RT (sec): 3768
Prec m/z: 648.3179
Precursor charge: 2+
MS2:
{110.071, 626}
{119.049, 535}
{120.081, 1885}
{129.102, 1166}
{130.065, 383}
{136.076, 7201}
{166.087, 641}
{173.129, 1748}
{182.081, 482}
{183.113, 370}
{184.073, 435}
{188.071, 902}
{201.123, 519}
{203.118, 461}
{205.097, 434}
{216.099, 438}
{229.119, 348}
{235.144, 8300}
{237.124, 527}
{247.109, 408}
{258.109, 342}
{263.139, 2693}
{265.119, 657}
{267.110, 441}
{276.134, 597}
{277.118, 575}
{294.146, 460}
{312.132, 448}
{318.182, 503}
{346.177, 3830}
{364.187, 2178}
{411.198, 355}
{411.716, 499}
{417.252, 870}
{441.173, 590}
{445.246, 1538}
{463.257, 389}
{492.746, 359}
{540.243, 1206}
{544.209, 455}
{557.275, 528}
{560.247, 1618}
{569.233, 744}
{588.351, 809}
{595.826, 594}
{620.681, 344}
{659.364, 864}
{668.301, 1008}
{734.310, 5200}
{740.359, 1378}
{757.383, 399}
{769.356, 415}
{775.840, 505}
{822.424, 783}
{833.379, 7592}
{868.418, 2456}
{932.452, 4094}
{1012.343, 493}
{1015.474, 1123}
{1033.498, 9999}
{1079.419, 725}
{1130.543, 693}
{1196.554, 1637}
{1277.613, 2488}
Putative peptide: VYTVVSSHEQF, 0.99
Molecular formula: C59H86N14O19 | Mass error: +1.5 ppm | Intensity explained: 75% | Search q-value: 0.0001 | Protein: Integrin alpha-X (ITGAX, P20702) | Protein positions: 924-934 | Measured neutral mass: 1294.621 Da | Residues the ladder does not order: H8-E9
Marked peaks:
1033.50  y9
235.14  a2
833.38  y7
136.08  imm. Y
734.31  y6
932.45  y8
346.18  b3-H2O
263.14  b2
364.19  b3
120.08  imm. F
173.13  int TV-CO
1196.55  y10
560.25  y4
445.25  b4-H2O
1015.47  y9-H2O
1130.54  b10
265.12  int YT
166.09  y1
110.07  imm. H
276.13  y2-H2O
441.17  int SSHE
277.12  y2-NH3
237.12  int YT-CO
201.12  int TV
294.15  y2
312.13  int SSH
267.11  int HE
247.11  int YT-H2O
463.26  b4
183.11  int TV-H2O
492.75  b9-H2O^2
411.20  int VSSH
258.11  int EQ

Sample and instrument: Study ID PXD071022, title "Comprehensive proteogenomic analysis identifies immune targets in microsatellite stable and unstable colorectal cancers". Biological source: Homo sapiens. Conditions of this sample: material: primary tumor tissue (colon); clinical group: colorectal adenocarcinoma; extract: HLA class I peptides (W6/32 immunoprecipitation). The peptides were analyzed without enzymatic digestion. Mass spectrometer: Orbitrap Ascend.